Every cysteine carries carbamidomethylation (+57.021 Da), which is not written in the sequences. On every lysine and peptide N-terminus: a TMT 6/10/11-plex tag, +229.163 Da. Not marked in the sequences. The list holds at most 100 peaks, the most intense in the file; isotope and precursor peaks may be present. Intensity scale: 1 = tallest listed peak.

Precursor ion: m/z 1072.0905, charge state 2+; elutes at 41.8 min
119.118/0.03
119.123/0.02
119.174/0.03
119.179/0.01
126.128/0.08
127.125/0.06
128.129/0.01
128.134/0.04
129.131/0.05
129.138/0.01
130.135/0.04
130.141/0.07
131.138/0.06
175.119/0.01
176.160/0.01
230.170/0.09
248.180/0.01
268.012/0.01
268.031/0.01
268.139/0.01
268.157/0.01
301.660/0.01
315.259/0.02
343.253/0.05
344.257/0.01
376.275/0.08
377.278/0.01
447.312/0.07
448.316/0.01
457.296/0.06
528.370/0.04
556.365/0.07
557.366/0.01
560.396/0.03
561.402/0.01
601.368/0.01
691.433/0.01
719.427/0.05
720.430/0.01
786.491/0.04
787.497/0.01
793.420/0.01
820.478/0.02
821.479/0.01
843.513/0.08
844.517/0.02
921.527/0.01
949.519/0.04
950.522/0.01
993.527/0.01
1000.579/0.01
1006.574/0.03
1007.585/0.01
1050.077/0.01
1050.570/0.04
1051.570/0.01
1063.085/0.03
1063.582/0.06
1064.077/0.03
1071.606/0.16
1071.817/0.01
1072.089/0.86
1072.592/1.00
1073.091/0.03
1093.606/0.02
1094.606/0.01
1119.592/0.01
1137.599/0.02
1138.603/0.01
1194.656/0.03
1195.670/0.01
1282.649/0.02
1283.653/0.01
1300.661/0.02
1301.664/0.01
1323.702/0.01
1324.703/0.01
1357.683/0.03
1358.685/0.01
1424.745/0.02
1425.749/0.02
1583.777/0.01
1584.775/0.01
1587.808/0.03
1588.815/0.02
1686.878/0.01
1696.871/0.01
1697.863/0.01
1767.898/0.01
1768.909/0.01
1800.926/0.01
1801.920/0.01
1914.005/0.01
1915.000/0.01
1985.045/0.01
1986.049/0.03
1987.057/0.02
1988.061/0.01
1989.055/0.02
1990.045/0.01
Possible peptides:
  LNVYTETSYGPEIAK - 0.99
Chemical formula: C92[13C]8H157N19[15N]2O30; Monoisotopic mass: 2142.1614 Da; Mass error: +2.3 ppm; Bond coverage: 13 of 14; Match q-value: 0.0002; Observed mass: 2142.166 Da; Residues the ladder does not order: P11-E12
Peak annotations: 126.128 tag reporter; 127.125 tag reporter; 128.129 tag reporter; 128.134 tag reporter; 129.131 tag reporter; 129.138 tag reporter; 130.135 tag reporter; 130.141 tag reporter; 131.138 tag reporter; 230.170 cleaved tag; 315.259 a1; 343.253 b1; 344.257 b1 M+1; 376.275 y1; 377.278 y1 M+1; 447.312 y2; 448.316 y2 M+1; 457.296 b2; 528.370 a3; 556.365 b3; 557.366 b3 M+1; 560.396 y3; 561.402 y3 M+1; 691.433 a4; 719.427 b4; 720.430 b4 M+1; 786.491 y5; 787.497 y5 M+1; 820.478 b5; 821.479 b5 M+1; 843.513 y6; 844.517 y6 M+1; 921.527 a6; 949.519 b6; 950.522 b6 M+1; 1006.574 y7; 1007.585 y7 M+1; 1050.570 b7; 1051.570 b7 M+1; 1063.085 parent-H2O 2+; 1063.582 parent-NH3 2+; 1064.077 parent-NH3 2+ M+1; 1072.089 parent 2+; 1072.592 parent 2+ M+1; 1073.091 parent 2+ M+2; 1093.606 y8; 1094.606 y8 M+1; 1119.592 b8-H2O; 1137.599 b8; 1138.603 b8 M+1; 1194.656 y9; 1195.670 y9 M+1; 1282.649 b9-H2O; 1283.653 b9-H2O M+1; 1300.661 b9; 1301.664 b9 M+1; 1323.702 y10; 1324.703 y10 M+1; 1357.683 b10; 1358.685 b10 M+1; 1424.745 y11; 1425.749 y11 M+1; 1583.777 b12; 1584.775 b12 M+1; 1587.808 y12; 1588.815 y12 M+1; 1686.878 y13; 1696.871 b13; 1697.863 b13 M+1; 1767.898 b14; 1768.909 b14 M+1; 1800.926 y14; 1801.920 y14 M+1

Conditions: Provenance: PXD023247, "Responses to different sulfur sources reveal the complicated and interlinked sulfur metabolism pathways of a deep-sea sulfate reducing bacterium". The analysed material came from Oceanidesulfovibrio marinus. Recorded for this sample: run type: fraction series; strain: CS1; material: cells. The protease here was trypsin. Which instrument and fragmentation? Q Exactive Plus and HCD.